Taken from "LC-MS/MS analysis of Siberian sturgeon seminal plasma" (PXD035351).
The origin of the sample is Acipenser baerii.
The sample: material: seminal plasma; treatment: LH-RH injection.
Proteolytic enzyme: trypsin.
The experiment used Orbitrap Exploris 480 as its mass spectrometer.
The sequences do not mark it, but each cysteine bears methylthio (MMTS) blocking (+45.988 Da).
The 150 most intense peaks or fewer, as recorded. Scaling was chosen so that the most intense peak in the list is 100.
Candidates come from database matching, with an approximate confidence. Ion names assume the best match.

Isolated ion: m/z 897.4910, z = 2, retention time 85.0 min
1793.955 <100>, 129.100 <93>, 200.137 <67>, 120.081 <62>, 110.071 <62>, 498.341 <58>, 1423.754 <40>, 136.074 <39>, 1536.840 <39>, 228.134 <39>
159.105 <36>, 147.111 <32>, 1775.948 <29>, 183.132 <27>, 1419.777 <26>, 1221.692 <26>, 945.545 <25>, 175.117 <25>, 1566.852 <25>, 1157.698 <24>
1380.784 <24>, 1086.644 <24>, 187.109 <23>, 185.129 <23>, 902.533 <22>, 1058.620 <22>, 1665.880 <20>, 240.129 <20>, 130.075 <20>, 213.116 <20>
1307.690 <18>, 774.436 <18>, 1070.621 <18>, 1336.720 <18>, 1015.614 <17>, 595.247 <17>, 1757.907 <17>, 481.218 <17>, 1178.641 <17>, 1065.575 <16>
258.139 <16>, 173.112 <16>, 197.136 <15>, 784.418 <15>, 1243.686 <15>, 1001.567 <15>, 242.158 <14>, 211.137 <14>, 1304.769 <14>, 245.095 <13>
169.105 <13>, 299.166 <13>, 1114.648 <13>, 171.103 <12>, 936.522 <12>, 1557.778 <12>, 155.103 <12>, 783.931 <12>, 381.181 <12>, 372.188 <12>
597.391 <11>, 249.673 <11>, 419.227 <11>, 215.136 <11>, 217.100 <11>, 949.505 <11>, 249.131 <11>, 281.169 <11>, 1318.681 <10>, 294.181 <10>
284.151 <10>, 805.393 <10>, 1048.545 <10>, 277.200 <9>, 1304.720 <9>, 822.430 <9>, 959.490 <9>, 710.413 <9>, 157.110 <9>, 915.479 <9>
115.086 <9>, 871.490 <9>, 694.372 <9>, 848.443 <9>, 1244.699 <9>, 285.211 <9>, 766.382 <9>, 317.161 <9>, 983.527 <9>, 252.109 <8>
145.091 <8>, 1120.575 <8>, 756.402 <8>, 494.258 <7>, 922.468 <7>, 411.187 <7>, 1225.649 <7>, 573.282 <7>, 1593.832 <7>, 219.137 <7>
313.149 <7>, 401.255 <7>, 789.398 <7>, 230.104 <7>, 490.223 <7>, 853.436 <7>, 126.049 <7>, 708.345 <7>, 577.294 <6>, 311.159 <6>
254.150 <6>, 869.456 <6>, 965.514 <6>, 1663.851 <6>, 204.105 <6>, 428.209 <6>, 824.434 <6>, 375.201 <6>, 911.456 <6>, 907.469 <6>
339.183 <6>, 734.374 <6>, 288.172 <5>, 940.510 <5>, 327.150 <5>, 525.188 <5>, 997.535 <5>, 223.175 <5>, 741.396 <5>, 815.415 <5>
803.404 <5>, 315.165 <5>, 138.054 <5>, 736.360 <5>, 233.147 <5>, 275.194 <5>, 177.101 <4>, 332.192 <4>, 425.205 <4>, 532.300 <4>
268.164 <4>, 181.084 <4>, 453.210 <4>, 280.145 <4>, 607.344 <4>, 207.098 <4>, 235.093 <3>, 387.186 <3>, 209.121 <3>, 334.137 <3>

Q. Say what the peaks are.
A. y1 = 147.11; y3 = 332.19; y4 = 419.23; y5 = 532.30; y7 = 774.44; y8 = 902.53; y9 = 1015.61; y10 = 1086.64; y11 = 1157.70; y12 = 1304.77; y13 = 1419.78; y14 = 1566.85; y14++ = 783.93; b2 = 228.13; b3 = 375.20; b4 = 490.22; b6 = 708.35; b15++ = 824.43; y3-NH3 = 315.17; a2 = 200.14; int DFA = 334.14; Imm-F = 120.08

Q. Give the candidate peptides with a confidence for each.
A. NIFDFAALKELLSGQK, probability 0.99

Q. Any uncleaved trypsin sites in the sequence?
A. Yes: after K9 (1 in all).